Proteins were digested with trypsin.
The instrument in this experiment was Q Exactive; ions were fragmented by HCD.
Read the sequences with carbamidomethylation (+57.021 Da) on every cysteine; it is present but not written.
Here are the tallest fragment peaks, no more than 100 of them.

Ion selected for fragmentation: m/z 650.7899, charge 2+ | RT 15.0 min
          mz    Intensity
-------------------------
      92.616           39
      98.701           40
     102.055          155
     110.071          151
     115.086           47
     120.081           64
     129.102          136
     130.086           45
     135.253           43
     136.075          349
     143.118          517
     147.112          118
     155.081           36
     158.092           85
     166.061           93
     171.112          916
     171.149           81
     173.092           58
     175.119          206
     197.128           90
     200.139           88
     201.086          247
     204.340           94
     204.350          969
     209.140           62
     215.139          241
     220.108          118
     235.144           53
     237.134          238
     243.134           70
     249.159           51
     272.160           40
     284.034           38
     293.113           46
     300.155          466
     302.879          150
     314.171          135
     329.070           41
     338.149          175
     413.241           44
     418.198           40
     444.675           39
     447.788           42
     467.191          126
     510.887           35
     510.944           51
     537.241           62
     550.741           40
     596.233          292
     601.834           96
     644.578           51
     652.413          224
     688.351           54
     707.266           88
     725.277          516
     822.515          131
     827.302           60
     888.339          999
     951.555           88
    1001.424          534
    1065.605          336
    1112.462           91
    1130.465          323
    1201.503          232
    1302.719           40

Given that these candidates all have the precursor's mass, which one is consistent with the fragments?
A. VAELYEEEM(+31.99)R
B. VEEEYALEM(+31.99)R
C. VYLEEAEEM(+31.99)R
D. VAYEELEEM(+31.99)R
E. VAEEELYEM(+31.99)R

Choice A, VAELYEEEM(+31.99)R.

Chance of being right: 90%
Peaks accounted for: E immonium 102.055, Y immonium 136.075, a2 143.118, y1-17 158.092, b2 171.112, int. AE-28 173.092, y1 175.119, int. AE 201.086, int. EL-28 215.139, int. EL 243.134, a3 272.160, int. YE 293.113, b3 300.155, int. AEL 314.171, y2 338.149, b4 413.241, y6(2+) 444.675, y3 467.191, y4 596.233, y5-18 707.266, y5 725.277, y6 888.339, y7 1001.424, y8-18 1112.462, y8 1130.465, y9 1201.503